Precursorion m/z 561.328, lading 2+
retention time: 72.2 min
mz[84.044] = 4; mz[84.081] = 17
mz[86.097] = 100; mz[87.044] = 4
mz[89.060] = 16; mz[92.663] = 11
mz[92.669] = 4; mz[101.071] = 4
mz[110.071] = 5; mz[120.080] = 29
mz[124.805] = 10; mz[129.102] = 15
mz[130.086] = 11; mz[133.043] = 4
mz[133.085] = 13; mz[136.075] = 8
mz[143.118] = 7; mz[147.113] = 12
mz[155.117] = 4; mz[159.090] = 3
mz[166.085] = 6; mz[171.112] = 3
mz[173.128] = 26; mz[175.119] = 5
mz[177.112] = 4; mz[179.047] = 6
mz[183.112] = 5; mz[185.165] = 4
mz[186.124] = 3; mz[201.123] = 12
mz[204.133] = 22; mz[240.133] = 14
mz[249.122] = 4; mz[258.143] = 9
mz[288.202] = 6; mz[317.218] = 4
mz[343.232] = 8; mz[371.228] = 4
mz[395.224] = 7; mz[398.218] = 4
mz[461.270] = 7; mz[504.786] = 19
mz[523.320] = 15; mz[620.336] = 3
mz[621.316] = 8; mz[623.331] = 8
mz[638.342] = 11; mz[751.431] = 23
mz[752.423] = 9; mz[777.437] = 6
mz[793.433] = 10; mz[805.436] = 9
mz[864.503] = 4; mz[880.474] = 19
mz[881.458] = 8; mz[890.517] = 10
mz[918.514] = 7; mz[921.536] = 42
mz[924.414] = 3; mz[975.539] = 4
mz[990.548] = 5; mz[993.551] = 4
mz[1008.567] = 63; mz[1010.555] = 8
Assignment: LSGLLDLALGK, carrying a sodium ion in place of a proton (+21.982 Da) at an undetermined site
Match confidence: 90%
Annotation:
84.081: imm. K-NH3
86.097: imm. L/I
129.102: y(1)-H2O
130.086: y(1)-NH3
143.118: internal GL-CO
147.113: y(1)
171.112: internal GL
173.128: a(2)
183.112: b(2)-H2O
186.124: y(2)-H2O
201.123: b(2)
204.133: y(2)
240.133: b(3)-H2O
258.143: b(3)
317.218: y(3)
343.232: a(4)
371.228: b(4)
461.270: y(9)(2+)
504.786: y(10)(2+)
620.336: y(6)-H2O
621.316: b(6)
638.342: y(6)
751.431: y(7)
805.436: b(8)
864.503: y(8)
918.514: b(9)
921.536: y(9)
975.539: b(10)
990.548: y(10)-H2O
1008.567: y(10)

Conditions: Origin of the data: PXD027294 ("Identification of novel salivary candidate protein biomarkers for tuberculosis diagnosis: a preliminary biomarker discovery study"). Taxon: Homo sapiens. Conditions of this sample: material: saliva. Proteins were digested with trypsin. Instrument: Q Exactive, HCD.